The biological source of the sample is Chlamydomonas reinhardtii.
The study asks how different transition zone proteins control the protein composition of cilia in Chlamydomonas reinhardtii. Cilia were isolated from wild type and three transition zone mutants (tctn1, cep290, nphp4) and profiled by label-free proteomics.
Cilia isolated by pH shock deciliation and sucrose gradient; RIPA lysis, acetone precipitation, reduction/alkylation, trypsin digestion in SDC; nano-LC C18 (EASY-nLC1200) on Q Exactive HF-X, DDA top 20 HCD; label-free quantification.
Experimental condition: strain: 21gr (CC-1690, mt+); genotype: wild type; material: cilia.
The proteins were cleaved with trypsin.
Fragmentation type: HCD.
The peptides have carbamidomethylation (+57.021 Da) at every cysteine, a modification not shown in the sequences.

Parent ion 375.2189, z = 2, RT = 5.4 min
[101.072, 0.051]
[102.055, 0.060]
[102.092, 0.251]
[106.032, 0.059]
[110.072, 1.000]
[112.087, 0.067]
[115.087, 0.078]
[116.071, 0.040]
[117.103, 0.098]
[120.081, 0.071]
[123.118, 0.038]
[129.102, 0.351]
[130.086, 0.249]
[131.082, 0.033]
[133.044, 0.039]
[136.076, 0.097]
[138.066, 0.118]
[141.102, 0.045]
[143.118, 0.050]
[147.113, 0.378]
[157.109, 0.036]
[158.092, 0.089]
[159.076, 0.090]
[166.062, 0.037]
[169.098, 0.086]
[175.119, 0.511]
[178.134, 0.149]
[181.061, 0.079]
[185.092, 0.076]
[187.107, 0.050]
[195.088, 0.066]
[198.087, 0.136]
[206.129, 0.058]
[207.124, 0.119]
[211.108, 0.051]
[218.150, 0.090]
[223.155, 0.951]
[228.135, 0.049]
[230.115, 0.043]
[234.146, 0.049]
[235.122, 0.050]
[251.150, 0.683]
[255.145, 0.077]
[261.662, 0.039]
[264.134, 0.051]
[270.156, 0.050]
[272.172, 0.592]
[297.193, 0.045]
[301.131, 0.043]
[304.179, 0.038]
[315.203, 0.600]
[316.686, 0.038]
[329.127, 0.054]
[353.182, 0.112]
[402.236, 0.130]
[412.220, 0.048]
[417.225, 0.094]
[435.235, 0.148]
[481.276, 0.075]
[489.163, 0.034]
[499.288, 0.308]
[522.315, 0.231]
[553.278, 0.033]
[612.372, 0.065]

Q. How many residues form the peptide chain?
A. 7 amino acid residues.

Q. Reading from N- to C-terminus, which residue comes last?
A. K = lysine.

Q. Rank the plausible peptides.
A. HLPSPAK
Estimated confidence: 0.99

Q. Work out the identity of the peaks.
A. 147.113 = y1 +K, 218.150 = y2 +A, 315.203 = y3 +P, 402.236 = y4 +S, 499.288 = y5 +P, 612.372 = y6 +L, 251.150 = b2 +HL, 435.235 = b4 +PS, 129.102 = y1-H2O, 130.086 = y1-NH3, 297.193 = y3-H2O, 481.276 = y5-H2O, 417.225 = b4-H2O, 223.155 = a2, 141.102 = PA-CO internal, 169.098 = PA internal, 185.092 = PS internal, 353.182 = PSPA internal, 110.072 = imm H

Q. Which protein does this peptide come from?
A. Elongation factor Tu, chloroplastic (CHLRE_12g516200v5, A8JHX9), residues 341 to 347.

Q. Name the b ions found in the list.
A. b2 and b4.